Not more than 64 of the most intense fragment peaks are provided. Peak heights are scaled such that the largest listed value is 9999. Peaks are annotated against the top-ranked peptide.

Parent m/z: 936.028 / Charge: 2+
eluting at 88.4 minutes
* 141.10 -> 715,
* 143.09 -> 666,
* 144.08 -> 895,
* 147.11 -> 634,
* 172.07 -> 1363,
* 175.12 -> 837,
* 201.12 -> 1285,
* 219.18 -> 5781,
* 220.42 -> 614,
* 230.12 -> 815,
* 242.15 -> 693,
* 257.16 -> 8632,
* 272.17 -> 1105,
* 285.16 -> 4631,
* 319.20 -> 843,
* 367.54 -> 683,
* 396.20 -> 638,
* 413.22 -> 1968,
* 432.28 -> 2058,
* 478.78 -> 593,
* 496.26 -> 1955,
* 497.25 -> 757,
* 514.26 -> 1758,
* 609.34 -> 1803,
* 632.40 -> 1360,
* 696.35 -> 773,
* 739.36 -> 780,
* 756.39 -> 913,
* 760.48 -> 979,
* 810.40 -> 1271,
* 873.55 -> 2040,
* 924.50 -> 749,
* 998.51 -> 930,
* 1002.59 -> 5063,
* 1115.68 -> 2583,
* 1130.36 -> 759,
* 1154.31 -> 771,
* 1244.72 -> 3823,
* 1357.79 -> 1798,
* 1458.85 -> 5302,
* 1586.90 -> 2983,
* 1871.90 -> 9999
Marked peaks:
a1 144.08
y1 147.11
b1 172.07
int(SL) 201.12
int(QT) 230.12
int(LQ) 242.15
a2 257.16
b2 285.16
y3 319.20
b3-NH3 396.20
b3 413.22
y4 432.28
b4-H2O 496.26
b4-NH3 497.25
b4 514.26
b5-H2O 609.34
y6 632.40
b6-NH3 739.36
b6 756.39
y8 873.55
b8 998.51
y9 1002.59
y10 1115.68
y11 1244.72
y12 1357.79
y13 1458.85
y14 1586.90
Top hit: [Carbamidomethyl]-NLQTLEIELQSLLATK (moderate)

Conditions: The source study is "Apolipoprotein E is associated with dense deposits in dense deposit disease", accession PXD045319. This one is from Homo sapiens. The study compares the glomerular proteome of two forms of C3 glomerulopathy, dense deposit disease and C3 glomerulonephritis, to explain why deposits appear dense only in dense deposit disease. Glomeruli were laser-microdissected from kidney biopsies of patient cases and controls and analysed by label-free LC-MS/MS. The sample was digested using trypsin.